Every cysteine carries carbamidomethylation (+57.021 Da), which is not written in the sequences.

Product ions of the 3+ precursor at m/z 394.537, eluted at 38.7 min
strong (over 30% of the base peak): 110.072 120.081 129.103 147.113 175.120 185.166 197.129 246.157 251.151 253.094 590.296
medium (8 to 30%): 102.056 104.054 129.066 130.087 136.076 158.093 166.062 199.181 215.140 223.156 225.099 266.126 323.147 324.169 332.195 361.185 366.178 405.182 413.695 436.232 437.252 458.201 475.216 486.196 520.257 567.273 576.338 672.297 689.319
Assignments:
a1: 102.056
imm H: 110.072
y1-NH3: 158.093
y1: 175.120
a2: 215.140
int LH-CO: 223.156
int HD-CO: 225.099
y2: 246.157
int LH: 251.151
int HD: 253.094
y3: 361.185
int LHD: 366.178
y7-NH3++: 405.182
y7++: 413.695
y4-NH3: 458.201
b5-H2O: 590.296
y6-NH3: 672.297
y6: 689.319
Proposed peptides:
1. ELLHDVNDAR (prob. 99%)
Modified residues: none | Formula: C49H80N16O18 | Monoisotopic mass: 1180.5836 Da | Intensity explained: 52% | Bonds covered: 5 of 9 | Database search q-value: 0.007 | Organism: Candida albicans

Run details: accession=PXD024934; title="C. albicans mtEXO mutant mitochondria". The sample was taken from Candida albicans. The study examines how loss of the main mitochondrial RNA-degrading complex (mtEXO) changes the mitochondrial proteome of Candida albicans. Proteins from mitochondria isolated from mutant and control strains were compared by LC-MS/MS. Experimental condition: material: isolated mitochondria; extract: FASP trypsin digest. The proteins underwent trypsin digestion. Instrument: LTQ Orbitrap Elite (fragmentation by HCD).